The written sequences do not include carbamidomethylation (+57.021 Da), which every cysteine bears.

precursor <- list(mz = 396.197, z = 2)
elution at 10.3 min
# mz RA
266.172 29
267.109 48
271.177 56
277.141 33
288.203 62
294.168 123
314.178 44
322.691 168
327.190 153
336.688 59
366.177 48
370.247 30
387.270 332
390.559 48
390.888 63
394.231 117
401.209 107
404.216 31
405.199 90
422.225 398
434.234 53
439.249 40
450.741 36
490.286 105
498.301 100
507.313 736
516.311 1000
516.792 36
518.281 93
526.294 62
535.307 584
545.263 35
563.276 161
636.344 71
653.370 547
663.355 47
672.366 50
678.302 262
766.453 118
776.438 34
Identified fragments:
y4: 434.23
y5-H2O: 545.26
y5: 563.28
y6: 678.30
Candidate: LDETASR 0.85
Monoisotopic mass: 790.3821 Da
Matched intensity: 8%
Bond coverage: 3 of 6
Residues the ladder does not order: T4-R7
Another precursor seems to contribute: RHQLHEVIR, 3+, precursor 396.56. Ions: y2 288.20, b2 294.17, y3 387.27, b3 422.23, y4 516.31, b4 535.31, y5 653.37, b5 672.37, y6 766.45

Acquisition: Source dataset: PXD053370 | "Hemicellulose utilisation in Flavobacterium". Sampled organism(s): Flavobacterium sp. F52. Proteolytic enzyme: trypsin. Measurements were performed with Orbitrap Fusion as the instrument.